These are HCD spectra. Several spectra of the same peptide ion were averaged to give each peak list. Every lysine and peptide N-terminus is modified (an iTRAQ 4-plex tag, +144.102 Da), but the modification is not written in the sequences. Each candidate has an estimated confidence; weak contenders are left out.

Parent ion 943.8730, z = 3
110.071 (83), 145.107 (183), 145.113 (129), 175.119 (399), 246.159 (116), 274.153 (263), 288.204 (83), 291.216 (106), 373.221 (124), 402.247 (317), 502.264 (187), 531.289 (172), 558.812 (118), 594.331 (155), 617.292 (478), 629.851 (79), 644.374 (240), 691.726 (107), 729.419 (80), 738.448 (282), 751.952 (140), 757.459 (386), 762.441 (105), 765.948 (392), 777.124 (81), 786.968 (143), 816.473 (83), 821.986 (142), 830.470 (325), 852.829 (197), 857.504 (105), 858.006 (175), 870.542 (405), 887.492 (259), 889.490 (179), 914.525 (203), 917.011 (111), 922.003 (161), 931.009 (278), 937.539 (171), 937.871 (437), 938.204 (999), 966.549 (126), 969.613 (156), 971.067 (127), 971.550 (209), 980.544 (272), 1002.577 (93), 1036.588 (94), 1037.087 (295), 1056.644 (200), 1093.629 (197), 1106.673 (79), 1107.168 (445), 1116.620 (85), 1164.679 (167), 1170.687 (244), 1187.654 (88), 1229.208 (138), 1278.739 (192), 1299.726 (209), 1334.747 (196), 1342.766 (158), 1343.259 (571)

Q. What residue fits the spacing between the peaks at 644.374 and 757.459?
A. gap=113.085; residue=leucine or isoleucine (L/I); residue mass=113.084

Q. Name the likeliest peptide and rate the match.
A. EVEDKINAAKENSVILLENLR (almost certain)

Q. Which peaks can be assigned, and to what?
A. precursor-NH3^3 at 938.204, b_4 at 617.292, y_17^2 at 1107.168, precursor-H2O^3 at 937.871, y_7 at 870.542, y_1 at 175.119, b_10^2 at 765.948, y_6 at 757.459, b_11^2 at 830.470, y_3 at 402.247, b_15^2 at 1037.087, b_13^2 at 931.009, b_14^2 at 980.544, b_1 at 274.153, b_12^2 at 887.492, y_10 at 1170.687, y_5 at 644.374, y_11 at 1299.726, y_15^2 at 914.525, y_9 at 1056.644, b_16^2 at 1093.629, y_20^3 at 852.829, y_20^2 at 1278.739, b_3 at 502.264, cleaved tag at 145.107, b_5 at 889.490, y_14^2 M+1 at 858.006, y_4 at 531.289, y_18^2 at 1164.679, b_13-H2O^2 at 922.003, y_8 at 969.613, b_8^2 at 594.331, y_13^2 at 821.986, y_19^2 at 1229.208, y_16^2 at 971.067, b_2 at 373.221, b_7^2 at 558.812, a_1 at 246.159, y_14^2 at 857.504, b_6 at 1002.577, b_8 at 1187.654, b_7 at 1116.620, y_2 at 288.204, b_9^2 at 629.851